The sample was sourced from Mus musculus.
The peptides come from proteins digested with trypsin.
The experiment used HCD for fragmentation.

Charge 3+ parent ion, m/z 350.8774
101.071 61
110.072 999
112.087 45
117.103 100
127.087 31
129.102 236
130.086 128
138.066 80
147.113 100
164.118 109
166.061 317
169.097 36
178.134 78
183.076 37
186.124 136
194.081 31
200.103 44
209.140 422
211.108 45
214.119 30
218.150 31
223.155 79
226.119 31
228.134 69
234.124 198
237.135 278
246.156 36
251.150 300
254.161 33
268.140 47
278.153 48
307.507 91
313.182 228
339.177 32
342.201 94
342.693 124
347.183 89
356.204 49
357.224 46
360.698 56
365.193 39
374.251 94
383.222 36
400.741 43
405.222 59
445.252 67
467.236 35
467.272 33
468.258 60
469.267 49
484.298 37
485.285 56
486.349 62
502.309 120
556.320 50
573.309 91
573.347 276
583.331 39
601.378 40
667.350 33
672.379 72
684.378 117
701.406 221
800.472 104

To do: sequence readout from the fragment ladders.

Charge 3+ and m/z 350.8774 put the neutral mass of the precursor at 1049.610 Da.

y series (read from the C-terminus; start 19.018, water plus a proton):
y1 147.113: +128.095 = K
y2 218.150: +71.037 = A
y3 374.251: +156.101 = R
y4 502.309: +128.058 = Q
y5 573.347: +71.038 = A
y6 701.406: +128.059 = Q
y7 800.472: +99.066 = V
Subtract the last y ion from the whole peptide (MH+): 250.15 = maybe H + L/I; order not shown

Together the steps give (250.15 Da)VQAQRAK, with each open stretch written as its mass.

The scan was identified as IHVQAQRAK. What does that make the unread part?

IH weighs 250.143, for the gap of 250.15.
Total: 1049.609 Da calculated, 1049.610 Da from the precursor.

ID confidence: 99%
Fragment assignments: 101.071 [Q immonium], 110.072 [H immonium], 112.087 [R-NH3 immonium], 129.102 [y1-H2O], 130.086 [y1-NH3], 147.113 [y1], 200.103 [internal QA], 209.140 [internal HV-CO], 218.150 [y2], 223.155 [a2], 228.134 [internal VQ], 237.135 [internal HV], 251.150 [b2], 313.182 [y8³⁺], 342.693 [y6-NH3²⁺], 356.204 [internal AQR], 357.224 [y3-NH3], 365.193 [internal HVQ], 374.251 [y3], 400.741 [y7²⁺], 469.267 [y8²⁺], 484.298 [y4-H2O], 485.285 [y4-NH3], 502.309 [y4], 556.320 [y5-NH3], 573.347 [y5], 684.378 [y6-NH3], 701.406 [y6], 800.472 [y7]